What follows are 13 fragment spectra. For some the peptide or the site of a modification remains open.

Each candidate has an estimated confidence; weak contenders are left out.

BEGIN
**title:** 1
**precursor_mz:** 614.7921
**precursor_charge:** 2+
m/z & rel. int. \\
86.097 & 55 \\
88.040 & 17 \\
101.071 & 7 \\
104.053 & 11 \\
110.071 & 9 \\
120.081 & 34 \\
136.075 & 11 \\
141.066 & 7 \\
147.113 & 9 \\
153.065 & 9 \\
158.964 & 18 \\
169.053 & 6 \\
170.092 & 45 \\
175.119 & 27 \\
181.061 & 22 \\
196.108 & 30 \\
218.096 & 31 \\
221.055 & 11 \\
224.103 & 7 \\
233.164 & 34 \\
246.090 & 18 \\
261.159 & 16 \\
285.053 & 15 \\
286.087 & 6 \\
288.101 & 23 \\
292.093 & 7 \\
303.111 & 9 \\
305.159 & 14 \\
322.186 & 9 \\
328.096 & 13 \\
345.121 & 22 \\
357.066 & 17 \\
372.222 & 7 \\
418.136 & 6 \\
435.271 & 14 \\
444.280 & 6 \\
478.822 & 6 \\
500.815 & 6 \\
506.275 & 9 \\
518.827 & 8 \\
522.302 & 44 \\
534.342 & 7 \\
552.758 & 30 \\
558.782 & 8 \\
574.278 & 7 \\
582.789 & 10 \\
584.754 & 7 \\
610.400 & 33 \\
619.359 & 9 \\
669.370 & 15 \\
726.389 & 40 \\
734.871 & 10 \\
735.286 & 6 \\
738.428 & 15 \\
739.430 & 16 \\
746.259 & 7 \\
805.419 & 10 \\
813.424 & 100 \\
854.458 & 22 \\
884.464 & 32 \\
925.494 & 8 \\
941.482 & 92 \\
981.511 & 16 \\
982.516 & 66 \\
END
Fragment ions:
175.119 y1 +R
322.186 y2 +F
435.271 y3 +L
522.302 y4 +S
669.370 y5 +F
726.389 y6 +G
813.424 y7 +S
884.464 y8 +A
941.482 y9 +G
141.066 b1 +(+26)-N
288.101 b2 +M(ox)
345.121 b3 +G
305.159 y2-NH3
224.103 b2-CH4SO
328.096 b3-NH3
582.789 prec-CH4SO++
233.164 internal LF-CO
261.159 internal LF
86.097 immonium L/I
104.053 immonium M
120.081 immonium F
Proposed sequence: (+26)-NM(ox)GASGFSLFR - 0.90

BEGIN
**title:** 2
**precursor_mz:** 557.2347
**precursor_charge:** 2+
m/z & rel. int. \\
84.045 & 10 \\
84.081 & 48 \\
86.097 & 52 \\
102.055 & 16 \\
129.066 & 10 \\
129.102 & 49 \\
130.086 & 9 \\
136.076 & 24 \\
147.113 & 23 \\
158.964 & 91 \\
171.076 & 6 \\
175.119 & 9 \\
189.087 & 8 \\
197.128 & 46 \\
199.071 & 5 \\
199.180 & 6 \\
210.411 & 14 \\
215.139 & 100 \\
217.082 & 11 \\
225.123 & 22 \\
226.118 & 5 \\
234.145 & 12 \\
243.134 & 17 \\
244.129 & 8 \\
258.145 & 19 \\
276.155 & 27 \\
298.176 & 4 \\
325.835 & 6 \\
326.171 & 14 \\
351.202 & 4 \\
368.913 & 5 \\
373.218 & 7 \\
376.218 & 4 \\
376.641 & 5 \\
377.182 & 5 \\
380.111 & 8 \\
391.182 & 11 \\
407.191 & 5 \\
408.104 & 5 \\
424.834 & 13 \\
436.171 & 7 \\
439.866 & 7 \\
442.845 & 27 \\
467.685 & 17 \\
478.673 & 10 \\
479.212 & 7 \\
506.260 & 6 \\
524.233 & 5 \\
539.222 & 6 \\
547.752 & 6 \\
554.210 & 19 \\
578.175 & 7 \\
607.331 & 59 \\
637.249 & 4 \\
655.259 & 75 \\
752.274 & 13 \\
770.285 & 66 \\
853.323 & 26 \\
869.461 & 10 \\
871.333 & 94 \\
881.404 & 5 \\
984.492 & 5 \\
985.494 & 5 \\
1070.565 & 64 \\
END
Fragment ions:
147.113 y1 +K
276.155 y2 +E
391.182 y3 +D
554.210 y4 +M(diox)
655.259 y5 +T
770.285 y6 +D
871.333 y7 +T
436.171 y7++
243.134 b2 +EL
129.102 y1-H2O
130.086 y1-NH3
258.145 y2-H2O
637.249 y5-H2O
752.274 y6-H2O
376.641 y6-H2O++
853.323 y7-H2O
225.123 b2-H2O
326.171 b3-H2O
102.055 a1
215.139 a2
189.087 internal TD-CO
199.071 internal TD-H2O
217.082 internal TD
380.111 internal DTM(diox)
408.104 internal M(diox)DE
84.045 immonium E-H2O
84.081 immonium K-NH3
86.097 immonium L/I
Proposed sequence: ELTDTM(diox)DEK - 0.90

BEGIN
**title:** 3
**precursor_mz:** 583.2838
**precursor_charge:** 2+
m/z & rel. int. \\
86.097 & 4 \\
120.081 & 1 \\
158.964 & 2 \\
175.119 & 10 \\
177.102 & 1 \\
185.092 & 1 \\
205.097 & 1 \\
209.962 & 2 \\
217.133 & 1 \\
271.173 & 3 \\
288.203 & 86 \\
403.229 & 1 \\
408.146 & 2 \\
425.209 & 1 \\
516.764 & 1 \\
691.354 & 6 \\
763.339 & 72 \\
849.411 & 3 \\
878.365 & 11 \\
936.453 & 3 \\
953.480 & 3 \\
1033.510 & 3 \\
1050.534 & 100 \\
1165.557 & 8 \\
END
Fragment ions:
175.119 y1 +R
288.203 y2 +I
425.209 y3 +D(na)
953.480 y8
1050.534 y9 +P
878.365 b8
271.173 y2-NH3
936.453 y8-NH3
1033.510 y9-NH3
516.764 y9-H2O++
185.092 a2
1165.557 prec
86.097 immonium L/I
120.081 immonium F
Proposed sequence: DPPGNIFDIR with a sodium ion in place of a proton (+21.982 Da); the site is not settled - 0.90

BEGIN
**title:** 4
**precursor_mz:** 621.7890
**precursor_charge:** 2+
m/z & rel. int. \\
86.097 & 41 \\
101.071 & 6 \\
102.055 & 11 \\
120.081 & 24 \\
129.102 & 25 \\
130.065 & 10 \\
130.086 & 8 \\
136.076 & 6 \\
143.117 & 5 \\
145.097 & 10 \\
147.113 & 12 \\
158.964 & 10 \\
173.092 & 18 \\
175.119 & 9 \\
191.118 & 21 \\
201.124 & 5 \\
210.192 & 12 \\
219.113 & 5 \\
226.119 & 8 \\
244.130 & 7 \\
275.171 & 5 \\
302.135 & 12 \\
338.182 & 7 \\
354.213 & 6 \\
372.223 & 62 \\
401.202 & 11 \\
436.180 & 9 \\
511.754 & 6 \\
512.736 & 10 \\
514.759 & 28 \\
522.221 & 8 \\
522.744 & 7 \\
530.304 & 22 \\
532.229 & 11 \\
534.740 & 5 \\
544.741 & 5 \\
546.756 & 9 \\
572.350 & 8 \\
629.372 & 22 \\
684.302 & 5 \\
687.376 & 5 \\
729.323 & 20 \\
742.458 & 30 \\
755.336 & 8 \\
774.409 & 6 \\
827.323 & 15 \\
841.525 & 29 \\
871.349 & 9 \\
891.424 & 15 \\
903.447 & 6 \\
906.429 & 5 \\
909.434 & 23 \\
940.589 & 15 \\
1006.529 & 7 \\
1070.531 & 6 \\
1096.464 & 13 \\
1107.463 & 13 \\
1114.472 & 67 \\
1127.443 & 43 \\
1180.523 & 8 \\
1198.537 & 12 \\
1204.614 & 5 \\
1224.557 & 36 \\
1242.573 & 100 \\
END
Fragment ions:
147.113 y1 +K
275.171 y3 +GA
372.223 y4 +P
909.434 y9
512.736 y10++ +D
219.113 b2 +AF
871.349 b8
1096.464 b11 +PGA
129.102 y1-H2O
130.086 y1-NH3
201.124 y2-NH3
354.213 y4-H2O
891.424 y9-H2O
191.118 a2
1242.573 prec
226.119 internal PGA
86.097 immonium L/I
120.081 immonium F
Proposed sequence: AFDTGLIDPGAK, carrying a calcium ion in place of two protons (+37.947 Da) at an undetermined site - 0.40

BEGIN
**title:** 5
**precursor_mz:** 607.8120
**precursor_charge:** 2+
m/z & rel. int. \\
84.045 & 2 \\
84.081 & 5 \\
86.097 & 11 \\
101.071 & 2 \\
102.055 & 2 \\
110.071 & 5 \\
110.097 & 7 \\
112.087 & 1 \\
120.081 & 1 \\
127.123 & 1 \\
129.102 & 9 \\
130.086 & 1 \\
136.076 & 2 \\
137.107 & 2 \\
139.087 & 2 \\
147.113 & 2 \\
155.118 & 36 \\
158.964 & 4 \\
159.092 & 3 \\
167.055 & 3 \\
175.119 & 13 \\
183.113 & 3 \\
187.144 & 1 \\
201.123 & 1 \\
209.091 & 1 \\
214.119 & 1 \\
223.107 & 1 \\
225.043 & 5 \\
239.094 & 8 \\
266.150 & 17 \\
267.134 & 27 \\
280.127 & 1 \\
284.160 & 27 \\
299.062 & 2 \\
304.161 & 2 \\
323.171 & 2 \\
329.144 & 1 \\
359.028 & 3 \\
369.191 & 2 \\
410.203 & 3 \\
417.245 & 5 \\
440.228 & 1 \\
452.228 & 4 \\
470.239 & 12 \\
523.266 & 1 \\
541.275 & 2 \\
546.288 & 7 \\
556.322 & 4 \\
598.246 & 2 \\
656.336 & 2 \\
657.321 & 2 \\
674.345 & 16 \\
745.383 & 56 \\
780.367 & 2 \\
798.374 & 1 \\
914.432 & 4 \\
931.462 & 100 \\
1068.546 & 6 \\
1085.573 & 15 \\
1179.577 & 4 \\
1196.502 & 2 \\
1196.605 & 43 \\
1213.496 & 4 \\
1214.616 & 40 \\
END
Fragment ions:
175.119 y1 +R
304.161 y2 +E
417.245 y3 +L
546.288 y4 +E
674.345 y5 +Q
745.383 y6 +A
931.462 y7 +W
284.160 b2 +(+26)-EK
470.239 b3 +W
541.275 b4 +A
798.374 b6 +QE
656.336 y5-H2O
657.321 y5-NH3
914.432 y7-NH3
266.150 b2-H2O
267.134 b2-NH3
452.228 b3-H2O
523.266 b4-H2O
780.367 b6-H2O
1214.616 prec
329.144 internal AQE
84.045 immonium E-H2O
84.081 immonium K-NH3
86.097 immonium L/I
101.071 immonium Q
102.055 immonium E
112.087 immonium R-NH3
159.092 immonium W
Proposed sequence: (+26)-EKWAQELER - 0.55

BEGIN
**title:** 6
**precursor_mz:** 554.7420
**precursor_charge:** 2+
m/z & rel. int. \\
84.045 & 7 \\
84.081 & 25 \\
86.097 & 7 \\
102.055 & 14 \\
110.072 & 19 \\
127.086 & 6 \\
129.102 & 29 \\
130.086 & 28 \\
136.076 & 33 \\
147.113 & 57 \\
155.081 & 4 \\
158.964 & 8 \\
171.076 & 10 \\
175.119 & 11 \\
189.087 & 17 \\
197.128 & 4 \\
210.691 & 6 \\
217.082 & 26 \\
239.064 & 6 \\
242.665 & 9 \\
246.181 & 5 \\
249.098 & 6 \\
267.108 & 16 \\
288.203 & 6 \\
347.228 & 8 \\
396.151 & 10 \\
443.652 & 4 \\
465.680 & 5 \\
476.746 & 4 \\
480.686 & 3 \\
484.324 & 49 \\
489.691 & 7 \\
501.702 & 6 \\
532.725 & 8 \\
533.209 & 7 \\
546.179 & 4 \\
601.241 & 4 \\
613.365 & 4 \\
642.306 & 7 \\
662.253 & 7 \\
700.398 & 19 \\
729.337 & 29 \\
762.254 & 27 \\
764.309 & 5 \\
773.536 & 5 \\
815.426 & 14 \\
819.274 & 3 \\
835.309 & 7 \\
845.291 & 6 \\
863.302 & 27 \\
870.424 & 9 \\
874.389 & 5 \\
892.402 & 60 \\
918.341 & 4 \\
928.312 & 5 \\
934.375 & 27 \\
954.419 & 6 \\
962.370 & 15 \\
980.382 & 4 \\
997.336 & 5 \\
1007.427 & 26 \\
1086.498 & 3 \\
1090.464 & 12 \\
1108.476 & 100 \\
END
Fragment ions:
147.113 y1 +K
246.181 y2 +V
347.228 y3 +T
642.306 y6 +TGD(na)
729.337 y7 +S
892.402 y8 +Y
1007.427 y9 +D
217.082 b2 +TD
762.254 b7
863.302 b8 +T
962.370 b9 +V
129.102 y1-H2O
130.086 y1-NH3
874.389 y8-H2O
845.291 b8-H2O
189.087 a2
835.309 a8
934.375 a9
1108.476 prec
239.064 internal D(na)T
84.081 immonium K-NH3
136.076 immonium Y
Proposed sequence: TDYSTGDTVK with a sodium ion in place of a proton (+21.982 Da) (unlocalised) - 0.90

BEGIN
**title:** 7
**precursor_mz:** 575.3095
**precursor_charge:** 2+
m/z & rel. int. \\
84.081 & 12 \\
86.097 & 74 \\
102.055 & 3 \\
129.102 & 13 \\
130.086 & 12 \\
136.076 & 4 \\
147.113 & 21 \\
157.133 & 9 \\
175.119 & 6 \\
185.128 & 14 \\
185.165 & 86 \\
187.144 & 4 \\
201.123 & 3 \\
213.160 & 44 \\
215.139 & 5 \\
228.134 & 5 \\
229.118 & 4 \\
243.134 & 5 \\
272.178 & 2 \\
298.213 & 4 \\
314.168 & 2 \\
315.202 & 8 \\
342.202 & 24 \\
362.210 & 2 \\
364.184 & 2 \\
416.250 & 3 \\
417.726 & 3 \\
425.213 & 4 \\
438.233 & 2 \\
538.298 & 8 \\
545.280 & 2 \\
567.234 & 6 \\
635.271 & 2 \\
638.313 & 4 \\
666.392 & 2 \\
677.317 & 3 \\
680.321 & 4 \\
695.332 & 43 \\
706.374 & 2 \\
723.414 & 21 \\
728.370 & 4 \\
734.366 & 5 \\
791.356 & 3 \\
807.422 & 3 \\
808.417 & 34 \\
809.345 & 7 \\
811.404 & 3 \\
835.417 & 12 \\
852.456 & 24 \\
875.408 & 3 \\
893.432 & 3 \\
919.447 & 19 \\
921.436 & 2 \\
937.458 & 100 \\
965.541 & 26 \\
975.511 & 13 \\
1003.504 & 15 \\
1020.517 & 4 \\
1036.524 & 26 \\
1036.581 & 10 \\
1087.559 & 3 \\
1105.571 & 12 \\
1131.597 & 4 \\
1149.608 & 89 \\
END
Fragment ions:
147.113 y1 +K
315.202 y3 +PA
416.250 y4 +T
638.313 y6 +AE(na)
695.332 y7 +G
808.417 y8 +L
937.458 y9 +E
1036.524 y10 +V
213.160 b2 +LV
342.202 b3 +E
734.366 b7
835.417 b8 +T
1003.504 b10 +PA
129.102 y1-H2O
130.086 y1-NH3
201.123 y2-NH3
677.317 y7-H2O
919.447 y9-H2O
185.165 a2
706.374 a7
807.422 a8
975.511 a10
1149.608 prec
215.139 internal EL-CO
229.118 internal VE
243.134 internal EL
84.081 immonium K-NH3
86.097 immonium L/I
102.055 immonium E
Proposed sequence: LVELGAETPAK and a sodium ion in place of a proton (+21.982 Da), position not fixed by the fragments - 0.90

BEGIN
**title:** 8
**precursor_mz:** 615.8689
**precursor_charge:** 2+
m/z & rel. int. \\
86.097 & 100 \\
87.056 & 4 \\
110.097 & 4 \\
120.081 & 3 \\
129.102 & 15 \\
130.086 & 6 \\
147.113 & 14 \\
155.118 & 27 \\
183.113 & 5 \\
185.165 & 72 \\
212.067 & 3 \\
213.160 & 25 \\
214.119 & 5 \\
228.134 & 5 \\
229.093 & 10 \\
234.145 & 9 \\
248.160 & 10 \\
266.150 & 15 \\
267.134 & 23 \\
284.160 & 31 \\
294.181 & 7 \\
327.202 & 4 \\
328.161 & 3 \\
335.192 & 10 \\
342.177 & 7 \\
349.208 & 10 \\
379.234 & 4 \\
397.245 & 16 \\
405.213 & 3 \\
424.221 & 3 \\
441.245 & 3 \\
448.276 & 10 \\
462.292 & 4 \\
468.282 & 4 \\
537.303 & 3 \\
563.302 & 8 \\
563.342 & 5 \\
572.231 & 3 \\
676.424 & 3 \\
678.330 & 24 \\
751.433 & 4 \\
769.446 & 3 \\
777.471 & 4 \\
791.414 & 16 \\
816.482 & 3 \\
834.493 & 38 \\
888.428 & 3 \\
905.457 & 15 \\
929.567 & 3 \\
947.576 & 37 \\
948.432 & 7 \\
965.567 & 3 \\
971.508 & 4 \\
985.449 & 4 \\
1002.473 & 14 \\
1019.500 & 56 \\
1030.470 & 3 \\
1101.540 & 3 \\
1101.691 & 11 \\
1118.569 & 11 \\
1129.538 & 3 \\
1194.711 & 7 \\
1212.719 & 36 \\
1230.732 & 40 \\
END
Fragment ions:
147.113 y1 +K
248.160 y2 +T
349.208 y3 +T
462.292 y4 +L
563.342 y5 +T
676.424 y6 +I
777.471 y7 +T
834.493 y8 +G
947.576 y9 +I
284.160 b2 +(+26)-EK
397.245 b3 +I
769.446 b7
129.102 y1-H2O
130.086 y1-NH3
816.482 y8-H2O
929.567 y9-H2O
266.150 b2-H2O
267.134 b2-NH3
379.234 b3-H2O
537.303 b5-H2O
751.433 b7-H2O
965.567 b9-H2O
1230.732 prec
86.097 immonium L/I
Proposed sequence: (+26)-EKIGTITLTTK - 0.80

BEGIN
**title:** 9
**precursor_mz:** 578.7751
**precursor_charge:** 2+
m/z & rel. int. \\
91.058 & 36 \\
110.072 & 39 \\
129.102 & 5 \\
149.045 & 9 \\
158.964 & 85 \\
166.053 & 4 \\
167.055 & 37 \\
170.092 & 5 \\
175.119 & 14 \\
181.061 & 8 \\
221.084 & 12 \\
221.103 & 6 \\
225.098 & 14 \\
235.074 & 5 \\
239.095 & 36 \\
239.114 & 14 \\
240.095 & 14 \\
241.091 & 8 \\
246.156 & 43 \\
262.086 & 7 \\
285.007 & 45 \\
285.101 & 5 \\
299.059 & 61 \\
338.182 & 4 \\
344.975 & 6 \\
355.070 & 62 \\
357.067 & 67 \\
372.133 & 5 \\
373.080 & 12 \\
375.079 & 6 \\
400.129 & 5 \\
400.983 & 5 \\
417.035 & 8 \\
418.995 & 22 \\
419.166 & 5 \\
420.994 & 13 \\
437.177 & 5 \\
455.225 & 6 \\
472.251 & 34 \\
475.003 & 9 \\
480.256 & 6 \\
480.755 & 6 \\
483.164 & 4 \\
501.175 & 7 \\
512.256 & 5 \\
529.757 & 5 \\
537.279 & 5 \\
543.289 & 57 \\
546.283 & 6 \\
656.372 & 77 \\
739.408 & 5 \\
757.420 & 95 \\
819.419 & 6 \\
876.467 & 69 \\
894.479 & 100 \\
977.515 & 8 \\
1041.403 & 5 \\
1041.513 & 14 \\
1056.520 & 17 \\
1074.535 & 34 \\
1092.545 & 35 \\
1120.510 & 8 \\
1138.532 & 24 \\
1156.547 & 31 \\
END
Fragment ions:
175.119 y1 +R
246.156 y2 +A
472.251 y4 +PE
543.289 y5 +A
656.372 y6 +I
757.420 y7 +T
894.479 y8 +H
1041.513 y9 +M(ox)
400.129 b3 +N(deam)M(ox)H
501.175 b4 +T
455.225 y4-NH3
739.408 y7-H2O
876.467 y8-H2O
977.515 y9-CH4SO
512.256 y9-H2O++
437.177 b4-CH4SO
483.164 b4-H2O
235.074 a2
372.133 a3
1156.547 prec
221.103 internal HT-H2O
239.114 internal HT
285.101 internal M(ox)H
110.072 immonium H
Proposed sequence: N(deam)M(ox)HTIAPEAR - 0.99

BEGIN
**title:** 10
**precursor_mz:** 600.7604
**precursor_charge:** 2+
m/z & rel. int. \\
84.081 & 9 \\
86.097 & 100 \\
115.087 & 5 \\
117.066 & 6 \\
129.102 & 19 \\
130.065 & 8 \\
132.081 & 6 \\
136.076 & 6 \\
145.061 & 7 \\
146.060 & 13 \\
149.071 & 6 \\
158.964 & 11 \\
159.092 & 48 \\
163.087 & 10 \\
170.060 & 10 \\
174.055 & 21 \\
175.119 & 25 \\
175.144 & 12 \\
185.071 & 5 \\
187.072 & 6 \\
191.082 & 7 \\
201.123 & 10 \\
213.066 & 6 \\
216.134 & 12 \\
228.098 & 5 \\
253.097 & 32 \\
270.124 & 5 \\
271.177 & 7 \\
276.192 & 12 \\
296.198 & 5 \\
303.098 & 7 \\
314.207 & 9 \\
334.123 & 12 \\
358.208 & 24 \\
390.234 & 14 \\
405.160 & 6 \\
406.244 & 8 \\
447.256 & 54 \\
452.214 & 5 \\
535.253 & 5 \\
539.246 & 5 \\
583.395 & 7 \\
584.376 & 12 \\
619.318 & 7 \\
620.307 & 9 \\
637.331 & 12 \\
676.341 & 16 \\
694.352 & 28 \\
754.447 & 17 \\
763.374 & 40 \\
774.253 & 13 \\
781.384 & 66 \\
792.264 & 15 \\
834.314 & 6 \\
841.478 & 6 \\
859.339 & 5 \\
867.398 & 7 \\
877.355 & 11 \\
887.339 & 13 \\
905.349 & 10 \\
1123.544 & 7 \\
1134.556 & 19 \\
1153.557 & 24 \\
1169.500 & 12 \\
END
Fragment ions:
452.214 y3 +KW(kyn)D
539.246 y4 +S
270.124 y4++
867.398 y7 +AAW
334.123 b2 +WM(ox)
405.160 b3 +A
84.081 immonium K-NH3
159.092 immonium W
Proposed sequence: WM(ox)AAWSKW(kyn)D - 0.30

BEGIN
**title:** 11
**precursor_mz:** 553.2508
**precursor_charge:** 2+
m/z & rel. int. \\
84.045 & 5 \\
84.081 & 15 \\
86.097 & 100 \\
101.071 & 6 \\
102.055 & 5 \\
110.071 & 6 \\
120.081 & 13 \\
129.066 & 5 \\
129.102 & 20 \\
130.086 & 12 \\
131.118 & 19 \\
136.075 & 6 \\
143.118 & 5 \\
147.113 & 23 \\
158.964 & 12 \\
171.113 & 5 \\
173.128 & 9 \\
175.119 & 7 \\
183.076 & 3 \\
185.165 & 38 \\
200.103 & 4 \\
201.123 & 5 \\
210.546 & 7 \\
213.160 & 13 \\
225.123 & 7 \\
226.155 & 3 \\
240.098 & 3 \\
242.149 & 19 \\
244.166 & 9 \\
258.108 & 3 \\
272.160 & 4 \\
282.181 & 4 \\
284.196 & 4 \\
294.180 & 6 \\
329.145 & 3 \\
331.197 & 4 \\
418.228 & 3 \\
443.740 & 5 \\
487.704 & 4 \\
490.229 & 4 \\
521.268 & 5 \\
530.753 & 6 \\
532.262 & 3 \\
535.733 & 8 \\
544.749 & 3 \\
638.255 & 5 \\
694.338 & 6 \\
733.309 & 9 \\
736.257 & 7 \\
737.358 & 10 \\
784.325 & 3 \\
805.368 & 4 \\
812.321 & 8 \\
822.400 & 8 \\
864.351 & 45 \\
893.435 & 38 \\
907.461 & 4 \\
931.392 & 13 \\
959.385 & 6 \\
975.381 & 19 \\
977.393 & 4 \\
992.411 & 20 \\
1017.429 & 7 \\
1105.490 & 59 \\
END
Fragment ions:
147.113 y1 +K
294.180 y2 +F
733.309 y6
864.351 y7 +M
992.411 y8 +Q
242.149 b2 +LQ
638.255 b5 +MQD(na)
812.321 b7 +SS
959.385 b8 +F
129.102 y1-H2O
130.086 y1-NH3
975.381 y8-NH3
487.704 y8-H2O++
225.123 b2-NH3
784.325 a7
931.392 a8
1105.490 prec
84.045 immonium Q-NH3
84.081 immonium K-NH3
86.097 immonium L/I
101.071 immonium Q
120.081 immonium F
Proposed sequence: LQMQDSSFK with a sodium ion in place of a proton (+21.982 Da); the site is not settled - 0.90

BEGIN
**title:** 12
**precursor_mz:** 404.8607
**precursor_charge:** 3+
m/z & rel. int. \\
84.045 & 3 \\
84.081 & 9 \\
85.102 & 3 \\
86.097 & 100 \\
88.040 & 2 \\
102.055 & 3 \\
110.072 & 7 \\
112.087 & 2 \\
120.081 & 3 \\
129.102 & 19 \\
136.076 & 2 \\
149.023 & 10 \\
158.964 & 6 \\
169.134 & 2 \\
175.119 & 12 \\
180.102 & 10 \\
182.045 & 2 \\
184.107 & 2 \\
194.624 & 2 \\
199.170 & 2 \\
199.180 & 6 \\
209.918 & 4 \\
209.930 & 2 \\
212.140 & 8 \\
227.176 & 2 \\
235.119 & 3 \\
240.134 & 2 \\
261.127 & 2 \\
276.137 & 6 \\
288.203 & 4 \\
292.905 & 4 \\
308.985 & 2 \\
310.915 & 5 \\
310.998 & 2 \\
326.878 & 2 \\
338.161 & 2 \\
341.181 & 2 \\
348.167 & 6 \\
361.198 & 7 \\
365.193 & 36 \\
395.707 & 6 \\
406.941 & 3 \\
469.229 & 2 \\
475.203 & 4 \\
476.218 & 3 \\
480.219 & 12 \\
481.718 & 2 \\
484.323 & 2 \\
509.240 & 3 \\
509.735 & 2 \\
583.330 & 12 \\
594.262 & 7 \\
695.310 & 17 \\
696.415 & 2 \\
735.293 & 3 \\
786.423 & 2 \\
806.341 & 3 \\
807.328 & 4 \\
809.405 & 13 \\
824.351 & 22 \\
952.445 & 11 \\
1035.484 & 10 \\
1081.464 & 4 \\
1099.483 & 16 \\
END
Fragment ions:
175.119 y1 +R
365.193 y2 +W(kyn)
480.219 y3 +D
594.262 y4 +N
695.310 y5 +T
824.351 y6 +E
952.445 y7 +K
1099.483 y8 +M(ox)
261.127 b2 +IM(ox)
348.167 y2-NH3
806.341 y6-H2O
807.328 y6-NH3
1035.484 y8-CH4SO
1081.464 y8-H2O
276.137 internal M(ox)K
84.045 immonium E-H2O
84.081 immonium K-NH3
86.097 immonium L/I
88.040 immonium D
102.055 immonium E
112.087 immonium R-NH3
Proposed sequence: IM(ox)KETNDW(kyn)R - 0.90

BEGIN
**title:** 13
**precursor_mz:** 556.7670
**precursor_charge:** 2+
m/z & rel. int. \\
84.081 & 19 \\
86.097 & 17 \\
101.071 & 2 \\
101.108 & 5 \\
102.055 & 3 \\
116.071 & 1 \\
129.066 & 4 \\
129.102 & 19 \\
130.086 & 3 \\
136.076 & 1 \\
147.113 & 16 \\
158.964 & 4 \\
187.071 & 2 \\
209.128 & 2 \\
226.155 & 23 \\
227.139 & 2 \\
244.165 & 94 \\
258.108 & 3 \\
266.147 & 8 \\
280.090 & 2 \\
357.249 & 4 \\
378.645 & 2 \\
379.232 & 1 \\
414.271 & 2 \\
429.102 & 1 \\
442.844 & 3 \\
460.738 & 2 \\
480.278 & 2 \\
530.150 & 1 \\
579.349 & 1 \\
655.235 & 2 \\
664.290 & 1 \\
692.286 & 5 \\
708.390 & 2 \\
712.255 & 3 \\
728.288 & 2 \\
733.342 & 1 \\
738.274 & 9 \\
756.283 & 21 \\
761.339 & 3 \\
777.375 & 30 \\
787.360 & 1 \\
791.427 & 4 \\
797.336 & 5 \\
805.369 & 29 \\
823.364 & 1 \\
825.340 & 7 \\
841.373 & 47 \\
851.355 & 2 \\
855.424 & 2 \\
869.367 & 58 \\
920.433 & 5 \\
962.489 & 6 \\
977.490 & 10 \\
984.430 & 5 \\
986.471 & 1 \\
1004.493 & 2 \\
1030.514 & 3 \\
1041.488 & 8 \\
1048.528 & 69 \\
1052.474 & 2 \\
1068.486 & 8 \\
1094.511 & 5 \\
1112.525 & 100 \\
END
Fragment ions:
147.113 y1 +K
244.165 y2 +P
357.249 y3 +L
708.390 y6 +E(na)VT
855.424 y7 +M(ox)
1041.488 y9 +GE
129.066 b2 +AG
258.108 b3 +E
655.235 b6 +M(ox)E(na)V
756.283 b7 +T
869.367 b8 +L
129.102 y1-H2O
130.086 y1-NH3
226.155 y2-H2O
227.139 y2-NH3
791.427 y7-CH4SO
977.490 y9-CH4SO
692.286 b7-CH4SO
738.274 b7-H2O
805.369 b8-CH4SO
851.355 b8-H2O
101.071 a2
728.288 a7
841.373 a8
1112.525 prec
84.081 immonium K-NH3
86.097 immonium L/I
101.108 immonium K
102.055 immonium E
Proposed sequence: AGEM(ox)EVTLPK and a sodium ion in place of a proton (+21.982 Da), position not fixed by the fragments - 0.90

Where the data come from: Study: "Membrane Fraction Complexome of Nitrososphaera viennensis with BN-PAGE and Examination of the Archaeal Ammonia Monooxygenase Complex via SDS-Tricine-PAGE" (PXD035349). Source organism: Nitrososphaera viennensis EN76. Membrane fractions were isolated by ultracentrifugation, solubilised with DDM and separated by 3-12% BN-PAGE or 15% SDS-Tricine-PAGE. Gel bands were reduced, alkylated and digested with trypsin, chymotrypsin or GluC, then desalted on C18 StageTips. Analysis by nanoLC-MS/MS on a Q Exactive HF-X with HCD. Digest: trypsin. These are deconvoluted peaks, so an ion of higher charge, the precursor included, can appear at its 1+ m/z.